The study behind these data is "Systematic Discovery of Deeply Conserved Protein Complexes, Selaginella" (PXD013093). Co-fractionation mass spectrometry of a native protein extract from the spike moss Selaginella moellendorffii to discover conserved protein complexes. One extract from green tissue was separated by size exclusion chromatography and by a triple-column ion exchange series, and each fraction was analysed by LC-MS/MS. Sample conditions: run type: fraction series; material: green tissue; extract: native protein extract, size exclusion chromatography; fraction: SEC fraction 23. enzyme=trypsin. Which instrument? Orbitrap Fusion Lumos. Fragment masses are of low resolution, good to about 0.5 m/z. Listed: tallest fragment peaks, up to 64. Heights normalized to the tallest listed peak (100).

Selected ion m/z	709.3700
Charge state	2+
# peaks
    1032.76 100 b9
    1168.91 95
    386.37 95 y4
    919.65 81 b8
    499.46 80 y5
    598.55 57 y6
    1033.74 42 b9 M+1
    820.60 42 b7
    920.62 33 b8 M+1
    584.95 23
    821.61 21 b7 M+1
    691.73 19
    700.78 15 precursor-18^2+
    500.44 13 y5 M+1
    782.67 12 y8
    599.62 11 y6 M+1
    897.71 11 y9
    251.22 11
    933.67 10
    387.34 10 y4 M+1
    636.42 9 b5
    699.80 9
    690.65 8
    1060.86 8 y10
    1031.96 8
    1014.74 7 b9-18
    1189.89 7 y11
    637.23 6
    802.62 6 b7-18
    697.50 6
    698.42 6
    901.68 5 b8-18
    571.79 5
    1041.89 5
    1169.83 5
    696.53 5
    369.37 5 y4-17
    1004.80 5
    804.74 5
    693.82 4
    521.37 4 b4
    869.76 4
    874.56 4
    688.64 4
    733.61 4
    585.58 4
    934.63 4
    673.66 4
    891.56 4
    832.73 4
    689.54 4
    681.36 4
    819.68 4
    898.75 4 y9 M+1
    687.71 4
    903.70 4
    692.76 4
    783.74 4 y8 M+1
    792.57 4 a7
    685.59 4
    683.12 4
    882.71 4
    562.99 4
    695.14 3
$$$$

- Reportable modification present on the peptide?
  The answer is no.

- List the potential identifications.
  VEEYDALVIPGGR [confident, 99%]

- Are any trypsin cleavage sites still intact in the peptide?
  No site was missed.

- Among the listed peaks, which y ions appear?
  y4, y5, y6, y8, y9, y10 and y11.